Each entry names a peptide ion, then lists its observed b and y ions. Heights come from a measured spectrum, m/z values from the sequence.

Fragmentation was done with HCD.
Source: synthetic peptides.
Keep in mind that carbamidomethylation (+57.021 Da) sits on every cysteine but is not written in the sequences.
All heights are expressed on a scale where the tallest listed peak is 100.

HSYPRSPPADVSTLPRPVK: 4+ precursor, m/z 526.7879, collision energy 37
m/z:147.113; rel:13; ion:y1+
m/z:225.098; rel:21; ion:b2+
m/z:246.181; rel:1; ion:y2+
m/z:298.698; rel:9; ion:y5++
m/z:343.234; rel:7; ion:y3+
m/z:355.240; rel:3; ion:y6++
m/z:364.677; rel:4; ion:b6++
m/z:388.162; rel:4; ion:b3+
m/z:413.204; rel:7; ion:b7++
m/z:449.279; rel:2; ion:y8++
m/z:497.249; rel:15; ion:b9++
m/z:499.335; rel:3; ion:y4+
m/z:554.762; rel:100; ion:b10++
m/z:587.973; rel:1; ion:b16+++
m/z:596.388; rel:99; ion:y5+
m/z:604.296; rel:17; ion:b11++
m/z:641.315; rel:3; ion:b5+
m/z:647.812; rel:8; ion:b12++
m/z:653.346; rel:2; ion:b18+++
m/z:698.336; rel:3; ion:b13++
m/z:709.472; rel:14; ion:y6+
m/z:728.347; rel:3; ion:b6+
m/z:810.520; rel:21; ion:y7+
m/z:897.552; rel:18; ion:y8+
m/z:993.490; rel:2; ion:b9+
m/z:996.620; rel:2; ion:y9+
m/z:1108.517; rel:10; ion:b10+
m/z:1207.585; rel:1; ion:b11+

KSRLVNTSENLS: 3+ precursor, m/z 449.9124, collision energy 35
m/z:106.050; rel:100; ion:y1+
m/z:219.134; rel:13; ion:y2+
m/z:292.698; rel:2; ion:b5++
m/z:349.719; rel:6; ion:b6++
m/z:372.235; rel:4; ion:b3+
m/z:400.243; rel:23; ion:b7++
m/z:443.759; rel:39; ion:b8++
m/z:508.280; rel:62; ion:b9++
m/z:565.302; rel:87; ion:b10++
m/z:584.388; rel:10; ion:b5+
m/z:621.844; rel:5; ion:b11++
m/z:698.431; rel:10; ion:b6+
m/z:799.478; rel:5; ion:b7+
m/z:886.510; rel:4; ion:b8+
m/z:1015.553; rel:13; ion:b9+
m/z:1129.596; rel:3; ion:b10+

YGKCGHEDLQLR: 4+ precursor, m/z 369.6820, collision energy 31
m/z:175.119; rel:71; ion:y1+
m/z:221.092; rel:9; ion:b2+
m/z:288.203; rel:100; ion:y2+
m/z:316.461; rel:8; ion:b8+++
m/z:349.187; rel:2; ion:b3+
m/z:352.153; rel:14; ion:b6++
m/z:416.262; rel:29; ion:y3+
m/z:416.674; rel:11; ion:b7++
m/z:455.741; rel:3; ion:y7++
m/z:474.187; rel:98; ion:b8++
m/z:509.218; rel:3; ion:b4+
m/z:529.346; rel:3; ion:y4+
m/z:530.729; rel:11; ion:b9++
m/z:564.267; rel:3; ion:y9++
m/z:644.373; rel:3; ion:y5+
m/z:703.298; rel:5; ion:b6+
m/z:773.415; rel:3; ion:y6+
m/z:947.368; rel:5; ion:b8+

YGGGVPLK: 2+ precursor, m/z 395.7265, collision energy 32
m/z:147.113; rel:19; ion:y1+
m/z:221.092; rel:10; ion:b2+
m/z:260.197; rel:8; ion:y2+
m/z:335.135; rel:3; ion:b4+
m/z:357.250; rel:100; ion:y3+
m/z:434.203; rel:2; ion:b5+
m/z:456.318; rel:2; ion:y4+
m/z:513.340; rel:2; ion:y5+
m/z:570.361; rel:15; ion:y6+
m/z:627.382; rel:51; ion:y7+

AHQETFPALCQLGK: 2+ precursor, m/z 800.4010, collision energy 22
m/z:147.113; rel:3; ion:y1+
m/z:204.134; rel:13; ion:y2+
m/z:209.103; rel:95; ion:b2+
m/z:317.218; rel:7; ion:y3+
m/z:337.162; rel:38; ion:b3+
m/z:445.277; rel:6; ion:y4+
m/z:466.204; rel:24; ion:b4+
m/z:567.252; rel:23; ion:b5+
m/z:605.308; rel:16; ion:y5+
m/z:642.296; rel:4; ion:b11++
m/z:698.838; rel:5; ion:b12++
m/z:714.321; rel:53; ion:b6+
m/z:718.392; rel:8; ion:y6+
m/z:727.348; rel:3; ion:b13++
m/z:764.882; rel:38; ion:y13++
m/z:789.429; rel:5; ion:y7+
m/z:811.373; rel:2; ion:b7+
m/z:882.410; rel:4; ion:b8+
m/z:886.482; rel:100; ion:y8+
m/z:995.495; rel:12; ion:b9+
m/z:1033.550; rel:30; ion:y9+
m/z:1134.598; rel:36; ion:y10+
m/z:1155.525; rel:6; ion:b10+
m/z:1263.640; rel:41; ion:y11+
m/z:1283.584; rel:7; ion:b11+
m/z:1391.699; rel:74; ion:y12+
m/z:1396.668; rel:10; ion:b12+
m/z:1453.689; rel:4; ion:b13+

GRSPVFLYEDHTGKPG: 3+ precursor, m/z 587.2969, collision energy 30
m/z:173.092; rel:100; ion:y2+
m/z:214.130; rel:3; ion:b2+
m/z:298.661; rel:17; ion:y6++
m/z:301.162; rel:3; ion:b3+
m/z:322.679; rel:6; ion:b6++
m/z:356.175; rel:10; ion:y7++
m/z:358.208; rel:5; ion:y4+
m/z:379.221; rel:11; ion:b7++
m/z:420.696; rel:7; ion:y8++
m/z:459.256; rel:13; ion:y5+
m/z:497.283; rel:33; ion:b5+
m/z:502.228; rel:17; ion:y9++
m/z:558.770; rel:5; ion:y10++
m/z:596.315; rel:15; ion:y6+
m/z:644.352; rel:54; ion:b6+
m/z:651.317; rel:12; ion:b11++
m/z:701.841; rel:26; ion:b12++
m/z:711.342; rel:13; ion:y7+
m/z:730.352; rel:8; ion:b13++
m/z:757.436; rel:41; ion:b7+
m/z:794.399; rel:72; ion:b14++
m/z:840.385; rel:17; ion:y8+
m/z:920.499; rel:10; ion:b8+
m/z:1003.448; rel:17; ion:y9+
m/z:1049.542; rel:4; ion:b9+
m/z:1116.532; rel:4; ion:y10+
m/z:1164.568; rel:15; ion:b10+
m/z:1301.627; rel:4; ion:b11+

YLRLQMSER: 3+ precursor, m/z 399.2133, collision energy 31
m/z:175.119; rel:21; ion:y1+
m/z:217.132; rel:2; ion:b3++
m/z:277.155; rel:2; ion:b2+
m/z:304.162; rel:4; ion:y2+
m/z:391.194; rel:25; ion:y3+
m/z:403.223; rel:2; ion:b6++
m/z:433.256; rel:5; ion:b3+
m/z:460.243; rel:45; ion:y7++
m/z:516.785; rel:100; ion:y8++
m/z:522.234; rel:19; ion:y4+
m/z:546.340; rel:3; ion:b4+
m/z:650.293; rel:3; ion:y5+
m/z:674.398; rel:8; ion:b5+
m/z:763.377; rel:4; ion:y6+

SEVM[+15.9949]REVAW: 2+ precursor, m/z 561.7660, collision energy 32
m/z:205.097; rel:100; ion:y1+
m/z:217.082; rel:45; ion:b2+
m/z:276.134; rel:61; ion:y2+
m/z:316.150; rel:6; ion:b3+
m/z:374.668; rel:13; ion:b6++
m/z:424.203; rel:5; ion:b7++
m/z:453.729; rel:5; ion:y7++
m/z:459.721; rel:1; ion:b8++
m/z:463.186; rel:2; ion:b4+
m/z:619.287; rel:4; ion:b5+
m/z:660.346; rel:12; ion:y5+
m/z:748.329; rel:31; ion:b6+
m/z:807.382; rel:23; ion:y6+
m/z:847.398; rel:63; ion:b7+
m/z:906.450; rel:31; ion:y7+
m/z:918.435; rel:91; ion:b8+
m/z:1035.493; rel:1; ion:y8+

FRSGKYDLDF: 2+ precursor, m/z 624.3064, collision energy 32
m/z:166.086; rel:26; ion:y1+
m/z:281.113; rel:32; ion:y2+
m/z:304.177; rel:10; ion:b2+
m/z:370.198; rel:8; ion:b6++
m/z:391.209; rel:3; ion:b3+
m/z:394.197; rel:2; ion:y3+
m/z:427.711; rel:75; ion:b7++
m/z:448.230; rel:6; ion:b4+
m/z:484.253; rel:43; ion:b8++
m/z:541.767; rel:100; ion:b9++
m/z:550.772; rel:45; ion:y9++
m/z:576.325; rel:34; ion:b5+
m/z:739.389; rel:22; ion:b6+
m/z:854.416; rel:77; ion:b7+
m/z:944.436; rel:3; ion:y8+
m/z:967.500; rel:14; ion:b8+
m/z:1082.526; rel:11; ion:b9+
m/z:1100.537; rel:4; ion:y9+

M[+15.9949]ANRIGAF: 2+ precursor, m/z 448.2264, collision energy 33
m/z:166.086; rel:100; ion:y1+
m/z:219.080; rel:5; ion:b2+
m/z:237.123; rel:13; ion:y2+
m/z:245.116; rel:5; ion:b4++
m/z:294.145; rel:2; ion:y3+
m/z:301.658; rel:1; ion:b5++
m/z:330.168; rel:6; ion:b6++
m/z:407.229; rel:4; ion:y4+
m/z:489.224; rel:17; ion:b4+
m/z:563.330; rel:10; ion:y5+
m/z:602.308; rel:5; ion:b5+
m/z:659.329; rel:20; ion:b6+
m/z:677.373; rel:41; ion:y6+
m/z:730.366; rel:21; ion:b7+
m/z:748.410; rel:29; ion:y7+